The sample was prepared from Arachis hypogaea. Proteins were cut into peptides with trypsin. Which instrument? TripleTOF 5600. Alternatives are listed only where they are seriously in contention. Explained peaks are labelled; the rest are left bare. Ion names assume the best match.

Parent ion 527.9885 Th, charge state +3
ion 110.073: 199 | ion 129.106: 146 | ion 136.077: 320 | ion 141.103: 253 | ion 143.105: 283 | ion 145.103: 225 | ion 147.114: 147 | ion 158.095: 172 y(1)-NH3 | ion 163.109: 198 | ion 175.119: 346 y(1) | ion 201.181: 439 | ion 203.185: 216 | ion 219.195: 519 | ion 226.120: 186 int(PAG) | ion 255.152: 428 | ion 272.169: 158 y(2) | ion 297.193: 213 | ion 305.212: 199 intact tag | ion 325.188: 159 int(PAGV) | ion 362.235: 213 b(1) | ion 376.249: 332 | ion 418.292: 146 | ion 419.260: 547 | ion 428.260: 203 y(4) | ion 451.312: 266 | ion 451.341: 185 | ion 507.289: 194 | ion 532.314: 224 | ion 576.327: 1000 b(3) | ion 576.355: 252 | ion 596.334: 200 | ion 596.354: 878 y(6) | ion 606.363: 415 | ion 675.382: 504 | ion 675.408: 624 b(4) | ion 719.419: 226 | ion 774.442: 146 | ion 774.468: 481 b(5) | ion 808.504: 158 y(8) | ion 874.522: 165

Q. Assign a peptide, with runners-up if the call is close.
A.
1. [iTRAQ8plex]-GVDVVVIPAGVPR (confidence 99%)

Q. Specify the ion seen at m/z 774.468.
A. Peak at m/z 774.468, assigned b(5): the first 5 residues (GVDVV), charge 1+.

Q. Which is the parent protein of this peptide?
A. malate dehydrogenase (Ahy_A10g051204, A0A445BC02), residues 162 to 174 (not unique: other genes encoding it, 2).

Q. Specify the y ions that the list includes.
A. y1, y2, y4, y6 and y8.

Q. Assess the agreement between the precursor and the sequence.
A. The calculated m/z is 527.9925, so the error is -7.6 ppm.